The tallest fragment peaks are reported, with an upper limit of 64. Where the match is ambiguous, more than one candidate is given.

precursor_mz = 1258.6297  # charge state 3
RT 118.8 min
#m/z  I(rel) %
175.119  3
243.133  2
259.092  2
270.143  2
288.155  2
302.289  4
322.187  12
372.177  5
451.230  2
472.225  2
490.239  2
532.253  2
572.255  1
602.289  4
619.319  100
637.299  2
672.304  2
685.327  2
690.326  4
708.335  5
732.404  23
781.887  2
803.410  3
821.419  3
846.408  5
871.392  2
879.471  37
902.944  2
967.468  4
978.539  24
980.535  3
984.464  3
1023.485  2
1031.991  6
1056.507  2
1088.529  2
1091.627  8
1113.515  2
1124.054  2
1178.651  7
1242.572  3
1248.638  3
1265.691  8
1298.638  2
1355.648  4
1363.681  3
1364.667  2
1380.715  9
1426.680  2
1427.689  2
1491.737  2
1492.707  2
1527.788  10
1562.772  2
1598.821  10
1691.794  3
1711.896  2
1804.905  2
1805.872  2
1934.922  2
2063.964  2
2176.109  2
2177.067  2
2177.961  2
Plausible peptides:
- SSIMAFAIGNKGADQAELEEIAFDSSLVFIPAEFR, 99%
Modified residues: none; Theoretical neutral mass: 3772.8658 Da; Backbone bonds with an ion: 26 of 34; Neutral mass: 3772.867 Da; Order not shown by the fragments: S1-I3, M4-A5, G9-A13, P31-A32
Matched peaks:
m/z 619.319: y5+
m/z 879.471: y7+
m/z 978.539: y8+
m/z 732.404: y6+
m/z 322.187: y2+
m/z 1527.788: y13+
m/z 1598.821: y14+
m/z 1380.715: y12+
m/z 1265.691: y11+
m/z 1091.627: y9+
m/z 1178.651: y10+
m/z 1031.991: b20++
m/z 708.335: b7+
m/z 372.177: internal ELE
m/z 846.408: b17++
m/z 690.326: b7-H2O+
m/z 602.289: y5-NH3+
m/z 967.468: b19++
m/z 1248.638: b13+
m/z 175.119: y1+
m/z 821.419: b8+
m/z 1691.794: b17+
m/z 803.410: b8-H2O+
m/z 1363.681: b14+
m/z 902.944: b18++
m/z 1562.772: b16+
m/z 243.133: internal EL
m/z 472.225: b5-H2O+
m/z 1023.485: b20-NH3++
m/z 270.143: b3-H2O+
m/z 288.155: b3+
m/z 637.299: b6+
m/z 259.092: internal EE
m/z 1124.054: b22++
m/z 1491.737: b15+
m/z 781.887: b16++
m/z 1804.905: b18+
m/z 490.239: b5+
m/z 451.230: y3+
m/z 1711.896: y15+
m/z 1088.529: b21++

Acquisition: This sample is of Homo sapiens origin. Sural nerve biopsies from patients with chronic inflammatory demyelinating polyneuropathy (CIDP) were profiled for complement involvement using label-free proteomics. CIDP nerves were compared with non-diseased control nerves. The sample: material: sural nerve. Digest: trypsin. Measured on Q Exactive HF (HCD).